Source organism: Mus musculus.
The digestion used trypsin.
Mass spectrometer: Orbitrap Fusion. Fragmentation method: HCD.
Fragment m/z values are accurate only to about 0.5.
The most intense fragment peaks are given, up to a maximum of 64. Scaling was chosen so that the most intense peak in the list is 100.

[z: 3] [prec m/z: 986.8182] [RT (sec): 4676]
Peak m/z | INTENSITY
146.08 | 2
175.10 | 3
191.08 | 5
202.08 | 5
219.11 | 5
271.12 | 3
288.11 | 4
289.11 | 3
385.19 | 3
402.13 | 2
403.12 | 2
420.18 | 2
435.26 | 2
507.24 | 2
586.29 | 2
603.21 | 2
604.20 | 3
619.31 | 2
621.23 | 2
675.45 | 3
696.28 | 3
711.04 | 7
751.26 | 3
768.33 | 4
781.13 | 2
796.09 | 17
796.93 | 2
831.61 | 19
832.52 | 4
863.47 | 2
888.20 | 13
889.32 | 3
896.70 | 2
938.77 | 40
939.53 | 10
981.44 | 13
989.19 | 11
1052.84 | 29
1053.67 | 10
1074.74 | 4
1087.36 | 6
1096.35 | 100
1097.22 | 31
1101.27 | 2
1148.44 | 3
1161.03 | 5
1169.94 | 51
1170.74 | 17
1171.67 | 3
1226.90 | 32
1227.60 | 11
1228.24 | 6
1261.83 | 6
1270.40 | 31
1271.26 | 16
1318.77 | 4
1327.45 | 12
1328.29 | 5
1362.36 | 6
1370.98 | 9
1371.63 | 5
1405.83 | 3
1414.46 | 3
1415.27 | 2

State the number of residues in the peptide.
Residue count: 27.

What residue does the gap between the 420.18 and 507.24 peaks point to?
The step is 87.06; serine (S) has residue mass 87.03 and matches it.

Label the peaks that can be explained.
m/z 175.10: y1 +R
m/z 863.47: y7
m/z 675.45: y11^2+
m/z 711.04: y12^2+ +A
m/z 796.09: y14^2+ +GL
m/z 831.61: y15^2+ +A
m/z 888.20: y16^2+ +L
m/z 938.77: y17^2+ +T
m/z 1052.84: y19^2+ +EV
m/z 1096.35: y20^2+ +S
m/z 1169.94: y21^2+ +F
m/z 1226.90: y22^2+ +N
m/z 1270.40: y23^2+ +S
m/z 1370.98: y25^2+ +SN
m/z 1414.46: y26^2+ +S
m/z 219.11: b2 +MS
m/z 420.18: b4 +SN
m/z 507.24: b5 +S
m/z 621.23: b6 +N
m/z 768.33: b7 +F
m/z 271.12: y2-17
m/z 603.21: b6-18
m/z 604.20: b6-17
m/z 751.26: b7-17
m/z 191.08: a2
m/z 1327.45: y24^2+ or b25-18^2+

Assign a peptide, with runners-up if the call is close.
#1 MSSNSNFSEVTLAGLASRENFSNINLR [0.99]

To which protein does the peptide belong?
Supervillin (Svil, Q8K4L3), residues 1354 to 1380.

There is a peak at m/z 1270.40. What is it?
The ion y23^2+ gives the peak at m/z 1270.40; it corresponds to the last 23 residues (SNFSEVTLAGLASRENFSNINLR), charge 2+.

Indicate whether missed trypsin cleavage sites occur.
1; cleavage was missed after R18.